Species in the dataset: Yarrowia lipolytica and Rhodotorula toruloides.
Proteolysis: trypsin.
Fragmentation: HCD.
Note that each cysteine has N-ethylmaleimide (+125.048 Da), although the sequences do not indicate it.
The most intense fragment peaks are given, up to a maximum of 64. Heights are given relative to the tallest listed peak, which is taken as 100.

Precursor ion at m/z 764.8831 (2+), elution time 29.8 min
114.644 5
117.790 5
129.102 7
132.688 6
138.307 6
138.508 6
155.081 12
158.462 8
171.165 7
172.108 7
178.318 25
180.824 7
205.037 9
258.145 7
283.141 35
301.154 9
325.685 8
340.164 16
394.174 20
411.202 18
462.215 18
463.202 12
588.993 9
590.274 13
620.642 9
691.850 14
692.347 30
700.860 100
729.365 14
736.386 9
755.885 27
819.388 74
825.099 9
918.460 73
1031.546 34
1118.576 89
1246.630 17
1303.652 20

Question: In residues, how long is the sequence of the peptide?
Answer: Number of residues: 15.

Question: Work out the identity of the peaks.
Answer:
y(4): 462.215
y(5): 590.274
y(7): 819.388
y(8): 918.460
y(9): 1031.546
y(10): 1118.576
y(11): 1246.630
y(12): 1303.652
y(13)^2+: 700.860
y(14)^2+: 729.365
b(4): 283.141
b(5): 411.202
y(1)-18: 129.102
y(2)-18: 258.145
y(13)-18^2+: 691.850
y(13)-17^2+: 692.347
b(5)-17: 394.174
parent-18^2+: 755.885
GP internal: 155.081
GPGQ internal: 340.164

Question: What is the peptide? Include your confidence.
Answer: AGPGQSLVTQQGEEK
Probability correct: 99%

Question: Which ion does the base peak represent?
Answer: The annotation at m/z 700.860 is y(13)^2+, which stands for the last 13 residues (PGQSLVTQQGEEK), charge 2+.

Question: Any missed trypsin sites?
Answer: It has none.

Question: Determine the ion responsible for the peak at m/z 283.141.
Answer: Ion b(4) is the peak at m/z 283.141: the first 4 residues (AGPG), charge 1+.

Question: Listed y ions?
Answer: y4, y5, y7, y8, y9, y10, y11, y12, y13 and y14.